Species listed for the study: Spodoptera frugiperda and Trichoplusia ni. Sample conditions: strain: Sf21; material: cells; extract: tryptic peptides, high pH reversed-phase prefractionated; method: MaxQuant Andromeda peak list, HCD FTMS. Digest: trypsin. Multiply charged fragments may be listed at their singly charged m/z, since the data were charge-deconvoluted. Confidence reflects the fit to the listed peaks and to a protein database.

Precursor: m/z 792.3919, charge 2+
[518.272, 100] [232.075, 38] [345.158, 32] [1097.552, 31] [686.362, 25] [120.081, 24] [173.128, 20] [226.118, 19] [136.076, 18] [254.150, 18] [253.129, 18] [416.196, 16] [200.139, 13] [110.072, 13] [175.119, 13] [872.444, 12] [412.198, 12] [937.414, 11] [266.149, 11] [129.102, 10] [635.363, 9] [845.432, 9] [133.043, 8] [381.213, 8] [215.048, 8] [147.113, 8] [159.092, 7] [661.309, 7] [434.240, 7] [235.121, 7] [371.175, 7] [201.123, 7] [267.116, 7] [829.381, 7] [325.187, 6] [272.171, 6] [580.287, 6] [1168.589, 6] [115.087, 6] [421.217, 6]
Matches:
1. AC(cam)LAAPQWPAPPAPH: 0.99
Molecular formula: C73H106N20O18S; Monoisotopic mass: 1582.7715 Da; Mass error: -1.4 ppm; Intensity explained: 63%; Bond coverage: 9 of 14; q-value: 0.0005; Specificity: one end was not made by the enzyme
Peak identities: {"110.072": "immonium H", "133.043": "immonium C(cam)", "159.092": "immonium W", "226.118": "int. PQ", "232.075": "b2", "235.121": "y2-H2O", "253.129": "y2", "266.149": "int. PAP", "345.158": "b3", "412.198": "int. PQW", "416.196": "b4", "421.217": "y4", "434.240": "int. PAPPA", "518.272": "y5", "580.287": "int. PQWPA", "686.362": "y7", "872.444": "y8", "1097.552": "y10", "1168.589": "y11"}